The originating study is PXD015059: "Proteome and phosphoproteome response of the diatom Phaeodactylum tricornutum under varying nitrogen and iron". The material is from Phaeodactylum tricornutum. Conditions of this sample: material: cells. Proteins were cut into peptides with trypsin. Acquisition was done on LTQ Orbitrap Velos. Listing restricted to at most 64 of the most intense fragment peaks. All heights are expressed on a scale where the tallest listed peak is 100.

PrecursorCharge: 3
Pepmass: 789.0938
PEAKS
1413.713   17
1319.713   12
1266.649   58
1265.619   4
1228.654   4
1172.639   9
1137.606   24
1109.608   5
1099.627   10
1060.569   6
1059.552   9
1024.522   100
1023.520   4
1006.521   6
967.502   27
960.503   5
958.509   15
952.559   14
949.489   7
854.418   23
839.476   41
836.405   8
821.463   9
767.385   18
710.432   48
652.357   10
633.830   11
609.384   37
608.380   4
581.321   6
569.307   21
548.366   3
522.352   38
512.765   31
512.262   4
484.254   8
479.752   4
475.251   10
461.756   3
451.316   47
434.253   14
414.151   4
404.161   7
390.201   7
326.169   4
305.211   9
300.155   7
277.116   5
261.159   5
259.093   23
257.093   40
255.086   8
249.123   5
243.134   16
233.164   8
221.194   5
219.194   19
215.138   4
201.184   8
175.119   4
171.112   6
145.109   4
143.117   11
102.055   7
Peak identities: 102.055 imm. E | 143.117 internal LG-CO | 171.112 internal LG | 215.138 internal IE-CO | 233.164 internal FL-CO | 243.134 internal IE | 249.123 internal EF-CO | 261.159 internal FL | 277.116 internal EF | 300.155 internal GIE | 305.211 cleaved tag | 390.201 internal IEF | 434.253 b1+ | 451.316 y1+ | 522.352 y2+ | 581.321 b2+ | 609.384 y3+ | 652.357 b3+ | 710.432 y4+ | 767.385 b4+ | 821.463 y5-H2O+ | 836.405 b5-H2O+ | 839.476 y5+ | 854.418 b5+ | 949.489 b6-H2O+ | 952.559 y6+ | 967.502 b6+ | 1024.522 b7+ | 1099.627 y7+ | 1109.608 a8+ | 1137.606 b8+ | 1266.649 b9+ | 1413.713 b10+
Proposed peptides:
1. (itraq8)-EFADSLGIEFLETSAK(itraq8) (0.99)
Modifications: an iTRAQ 8-plex tag on the N-terminus and an iTRAQ 8-plex tag on K16
Mass error: -3.3 ppm
Matched intensity: 68%
Bond coverage: 15 of 15
Observed mass: 2364.260 Da
Order not shown by the fragments: none